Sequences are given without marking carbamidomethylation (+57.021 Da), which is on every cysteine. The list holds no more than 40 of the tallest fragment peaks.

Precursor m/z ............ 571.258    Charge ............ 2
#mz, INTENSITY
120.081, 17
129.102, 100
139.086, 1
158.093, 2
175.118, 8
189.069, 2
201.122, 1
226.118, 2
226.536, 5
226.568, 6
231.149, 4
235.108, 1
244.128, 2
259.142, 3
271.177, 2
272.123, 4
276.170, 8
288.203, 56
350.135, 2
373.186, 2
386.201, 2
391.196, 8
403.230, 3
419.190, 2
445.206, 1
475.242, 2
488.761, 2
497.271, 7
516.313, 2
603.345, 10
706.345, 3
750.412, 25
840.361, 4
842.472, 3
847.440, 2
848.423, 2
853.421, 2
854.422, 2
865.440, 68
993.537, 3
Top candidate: MGISYDWNR
Certainty: fairly high
Modifications: none
Elemental formula: C50H72N14O15S
Theoretical neutral mass: 1140.5022 Da
Share of listed intensity explained: 5%
Backbone bonds with an ion: 4 of 8
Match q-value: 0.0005
Protein: Leucine--tRNA ligase (leuS, H9U9L7)
Position in protein: 114-122
Organism: Fervidobacterium pennivorans
Observed mass: 1140.501 Da
Residues whose order the peaks leave open: M1-G2, S4-D6, W7-N8
What each peak is:
  158.093 y1-NH3
  175.118 y1
  189.069 b2
  475.242 y3
  840.361 y6

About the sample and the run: Biological source: Fervidobacterium pennivorans DSM 9078. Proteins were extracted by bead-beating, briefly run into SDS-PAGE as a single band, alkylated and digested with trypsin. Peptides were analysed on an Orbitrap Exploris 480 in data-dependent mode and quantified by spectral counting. The sample: strain: DSM 9078; genome: CP003260. For digestion, trypsin was used. The peptides were measured on Orbitrap Exploris 480.